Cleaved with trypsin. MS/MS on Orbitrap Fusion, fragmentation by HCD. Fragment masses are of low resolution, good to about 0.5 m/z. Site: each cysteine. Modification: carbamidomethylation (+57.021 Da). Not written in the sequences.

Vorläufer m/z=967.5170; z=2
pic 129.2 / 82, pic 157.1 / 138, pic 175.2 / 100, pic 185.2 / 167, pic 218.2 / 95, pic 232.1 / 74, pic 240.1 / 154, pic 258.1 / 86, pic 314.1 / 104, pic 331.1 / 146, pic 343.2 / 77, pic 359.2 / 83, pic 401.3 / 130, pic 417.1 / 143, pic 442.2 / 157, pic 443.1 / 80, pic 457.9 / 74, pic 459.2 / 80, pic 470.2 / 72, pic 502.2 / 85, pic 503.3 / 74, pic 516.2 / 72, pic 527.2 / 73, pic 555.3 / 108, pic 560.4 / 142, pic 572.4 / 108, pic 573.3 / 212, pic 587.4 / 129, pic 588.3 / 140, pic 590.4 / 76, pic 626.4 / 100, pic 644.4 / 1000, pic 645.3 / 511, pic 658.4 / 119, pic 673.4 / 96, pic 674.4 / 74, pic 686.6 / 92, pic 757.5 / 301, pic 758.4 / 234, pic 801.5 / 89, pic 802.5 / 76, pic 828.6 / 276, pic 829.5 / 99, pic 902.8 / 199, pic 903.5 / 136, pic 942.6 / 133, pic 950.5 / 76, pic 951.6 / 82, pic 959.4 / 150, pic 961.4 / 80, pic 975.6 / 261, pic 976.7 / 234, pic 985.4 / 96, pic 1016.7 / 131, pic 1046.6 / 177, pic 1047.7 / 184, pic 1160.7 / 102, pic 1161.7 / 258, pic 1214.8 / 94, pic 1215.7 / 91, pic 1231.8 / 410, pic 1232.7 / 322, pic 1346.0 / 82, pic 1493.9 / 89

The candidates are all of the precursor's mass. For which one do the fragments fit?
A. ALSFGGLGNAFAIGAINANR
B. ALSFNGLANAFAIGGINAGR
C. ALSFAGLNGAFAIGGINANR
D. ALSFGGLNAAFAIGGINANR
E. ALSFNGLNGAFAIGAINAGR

Option: B; peptide: ALSFNGLANAFAIGGINAGR. The matched b and y ions number 9 for A, 15 for B, 7 for C, 6 for D and 8 for E.

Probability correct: 99%
Peak identities:
y7	644.4
y7 M+1	645.3
y13	1231.8
y13 M+1	1232.7
y8	757.5
y9	828.6
y10	975.6
b6-NH3	573.3
y11	1046.6
b2	185.2
b10	959.4
y4	417.1
a2 or y1-H2O	157.1
b10-NH3	942.6
b4-H2O	401.3
y6	587.4
b6-H2O	572.4
y12	1160.7
y1	175.2
y7-H2O	626.4
y9 M+1	829.5
b7-NH3	686.6
b6	590.4
y2	232.1
b5-NH3	516.2